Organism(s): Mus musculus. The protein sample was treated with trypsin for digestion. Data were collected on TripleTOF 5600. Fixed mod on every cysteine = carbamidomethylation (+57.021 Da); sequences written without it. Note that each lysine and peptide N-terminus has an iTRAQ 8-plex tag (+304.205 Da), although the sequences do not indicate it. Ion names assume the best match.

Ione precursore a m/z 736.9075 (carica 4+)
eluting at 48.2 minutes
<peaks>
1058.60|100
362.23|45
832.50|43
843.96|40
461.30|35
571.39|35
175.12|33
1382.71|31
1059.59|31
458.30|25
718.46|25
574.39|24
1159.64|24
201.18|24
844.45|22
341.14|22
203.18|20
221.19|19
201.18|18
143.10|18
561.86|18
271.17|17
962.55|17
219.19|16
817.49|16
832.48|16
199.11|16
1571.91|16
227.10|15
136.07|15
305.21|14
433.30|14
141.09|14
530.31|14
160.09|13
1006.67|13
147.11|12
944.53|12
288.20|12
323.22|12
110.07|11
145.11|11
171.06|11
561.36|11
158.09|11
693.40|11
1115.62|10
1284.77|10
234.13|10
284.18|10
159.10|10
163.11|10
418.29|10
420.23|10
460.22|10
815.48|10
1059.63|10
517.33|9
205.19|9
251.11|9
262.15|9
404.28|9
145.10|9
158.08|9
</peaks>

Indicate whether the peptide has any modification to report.
Negative.

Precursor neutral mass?
With 1.00728 as the proton mass, (m/z − 1.00728) × 4 = 2943.601 Da.

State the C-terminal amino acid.
Arginine [R].

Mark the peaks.
y9 1058.60 | b1 362.23 | y7 832.50 | b10 2+ 843.96 | b2 461.30 | y5 571.39 | y1 175.12 | y4 458.30 | y6 718.46 | b3 574.39 | y10 1159.64 | internal PEN 341.14 | y2-NH3 271.17 | internal TP 199.11 | b9 1571.91 | internal PE 227.10 | imm Y 136.07 | tag ion 305.21 | a2 433.30 | b4 1006.67 | y8-NH3 944.53 | y2 288.20 | b5 2+ 561.36 | y1-NH3 158.09 | b7 2+ 693.40 | b6 1284.77 | y7-NH3 815.48

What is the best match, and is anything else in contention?
GVLKDYTGEDVTPENFLAVLR - 99%